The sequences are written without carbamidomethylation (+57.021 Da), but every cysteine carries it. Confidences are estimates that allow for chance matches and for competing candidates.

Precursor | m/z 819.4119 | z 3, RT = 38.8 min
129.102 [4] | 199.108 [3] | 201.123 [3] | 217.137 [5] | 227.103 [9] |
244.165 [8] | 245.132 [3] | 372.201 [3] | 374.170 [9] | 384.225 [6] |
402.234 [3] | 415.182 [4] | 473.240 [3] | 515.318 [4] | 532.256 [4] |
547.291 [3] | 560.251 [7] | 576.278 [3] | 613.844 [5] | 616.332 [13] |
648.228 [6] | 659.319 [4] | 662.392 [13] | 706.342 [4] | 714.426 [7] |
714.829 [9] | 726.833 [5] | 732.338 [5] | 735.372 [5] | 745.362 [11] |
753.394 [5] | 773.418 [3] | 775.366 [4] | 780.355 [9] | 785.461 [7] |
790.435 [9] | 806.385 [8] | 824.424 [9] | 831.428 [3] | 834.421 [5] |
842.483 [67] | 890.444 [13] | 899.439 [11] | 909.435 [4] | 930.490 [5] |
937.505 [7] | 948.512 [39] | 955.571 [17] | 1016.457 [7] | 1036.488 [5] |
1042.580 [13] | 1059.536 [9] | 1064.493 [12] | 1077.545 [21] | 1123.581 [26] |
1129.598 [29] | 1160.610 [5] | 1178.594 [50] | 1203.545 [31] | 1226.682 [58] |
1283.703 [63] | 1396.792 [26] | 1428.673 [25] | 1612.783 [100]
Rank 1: VPEFWGKPSSYTEGTQFLGTPK - 0.99
Modified residues: none; Theoretical neutral mass: 2455.2060 Da; Precursor mass error: +3.2 ppm; Matched intensity: 42%; Bond coverage: 12 of 21; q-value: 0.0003; Protein match: Uncharacterized protein (PPAR00522_LOCUS21716, A0A7S0YT11)
Ion assignments: y15+ at 1612.783 | y11+ at 1178.594 | y9+ at 948.512 | y13+ at 1428.673 | y10+ at 1077.545 | y6+ at 662.392 | y17-H2O++ at 890.444 | int. PEFWGK at 745.362 | y17++ at 899.439 | y7+ at 790.435 | y10-H2O+ at 1059.536 | int. PEF at 374.170 | y2+ at 244.165 | int. PEFW at 560.251 | y4-H2O+ at 384.225 | y11-H2O+ at 1160.610 | y9-H2O+ at 930.490 | y5+ at 515.318 | y1-H2O+ at 129.102 | b5+ at 659.319 | y13-NH3++ at 706.342 | int. WGK at 372.201 | y7-NH3+ at 773.418 | y4+ at 402.234 | b4+ at 473.240

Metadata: Source organism: Polytomella sp. SAG 198.80. The study asks which metabolic pathways let the non-photosynthetic green alga Polytomella sp. assimilate butyrate, a volatile fatty acid found in dark fermentation effluents. Cells were grown on acetate or butyrate at 1 gC/L, sampled in exponential phase and compared by label-free quantitative proteomics, with three biological replicates per carbon source. Experimental condition: strain: SAG 198.80; material: cells; medium: HBP medium with butyrate (1 gC/L); time: exponential growth phase. The enzyme used for digestion was trypsin. Spectra from Q Exactive HF.